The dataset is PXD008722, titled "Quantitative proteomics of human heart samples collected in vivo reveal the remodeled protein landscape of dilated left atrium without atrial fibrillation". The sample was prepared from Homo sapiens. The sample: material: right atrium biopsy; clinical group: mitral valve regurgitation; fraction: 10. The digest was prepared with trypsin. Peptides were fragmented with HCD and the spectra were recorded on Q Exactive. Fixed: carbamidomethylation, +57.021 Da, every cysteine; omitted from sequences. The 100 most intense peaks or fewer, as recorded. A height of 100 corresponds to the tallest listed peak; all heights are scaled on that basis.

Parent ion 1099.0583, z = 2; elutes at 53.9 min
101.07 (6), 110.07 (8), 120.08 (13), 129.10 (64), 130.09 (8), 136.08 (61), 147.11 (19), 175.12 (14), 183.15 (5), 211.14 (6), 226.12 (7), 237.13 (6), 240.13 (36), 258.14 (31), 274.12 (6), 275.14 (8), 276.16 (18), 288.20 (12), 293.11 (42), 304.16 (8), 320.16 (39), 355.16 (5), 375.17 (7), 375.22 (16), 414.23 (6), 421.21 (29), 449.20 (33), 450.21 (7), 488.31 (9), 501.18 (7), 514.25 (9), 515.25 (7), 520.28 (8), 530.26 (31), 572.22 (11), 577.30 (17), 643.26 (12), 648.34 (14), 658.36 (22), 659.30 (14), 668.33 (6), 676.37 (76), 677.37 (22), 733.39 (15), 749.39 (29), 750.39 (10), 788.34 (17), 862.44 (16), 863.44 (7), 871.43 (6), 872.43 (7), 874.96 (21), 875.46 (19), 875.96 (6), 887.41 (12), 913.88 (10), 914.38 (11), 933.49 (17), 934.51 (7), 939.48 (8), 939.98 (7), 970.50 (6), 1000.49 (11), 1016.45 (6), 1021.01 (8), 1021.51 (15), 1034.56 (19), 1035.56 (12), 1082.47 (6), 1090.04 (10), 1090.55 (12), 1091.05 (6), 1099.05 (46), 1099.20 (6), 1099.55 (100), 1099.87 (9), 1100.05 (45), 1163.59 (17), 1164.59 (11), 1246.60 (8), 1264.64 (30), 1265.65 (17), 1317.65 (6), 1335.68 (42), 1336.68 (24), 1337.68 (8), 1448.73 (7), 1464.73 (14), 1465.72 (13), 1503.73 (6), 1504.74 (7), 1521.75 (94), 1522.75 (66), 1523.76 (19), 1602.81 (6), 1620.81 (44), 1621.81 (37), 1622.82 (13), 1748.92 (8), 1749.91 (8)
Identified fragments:
129.10,a2
130.09,y1-17
136.08,imm. Y
147.11,y1
258.14,y2-18
274.12,internal-CL
276.16,y2
293.11,internal-YE
320.16,b3
375.17,internal-LTC
375.22,y3
414.23,internal-EKVG
421.21,a4
449.20,b4
450.21,b4 isotope
488.31,y4
520.28,internal-VYEK
577.30,b5
648.34,y5
658.36,b6-18
668.33,b13^2+
676.37,b6
677.37,b6 isotope
733.39,b7
749.39,y6
750.39,y6 isotope
874.96,y16^2+
875.46,y16^2+ isotope
875.96,y16^2+ 2nd isotope
939.48,y17^2+
1021.01,y18^2+
1021.51,y18^2+ isotope
1034.56,y9
1035.56,y9 isotope
1090.04,precursor-18^2+
1090.55,precursor-18^2+ isotope
1091.05,precursor-18^2+ 2nd isotope
1163.59,y10
1164.59,y10 isotope
1246.60,b12-18
1264.64,y11
1265.65,y11 isotope
1335.68,y12
1336.68,y12 isotope
1337.68,y12 2nd isotope
1448.73,b14
1464.73,y13
1465.72,y13 isotope
1503.73,y14-18
1504.74,y14-18 isotope
1521.75,y14
1522.75,y14 isotope
1523.76,y14 2nd isotope
1602.81,y15-18
1620.81,y15
1621.81,y15 isotope
1622.82,y15 2nd isotope
1748.92,y16
1749.91,y16 isotope
Leading candidate: GVYEKVGEATETALTCLVEK (0.99)
Formula: C95H157N23O34S | Monoisotopic mass: 2196.0984 Da | Error: +1.7 ppm | Intensity explained: 68% | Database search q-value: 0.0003 | Precursor neutral mass: 2196.102 Da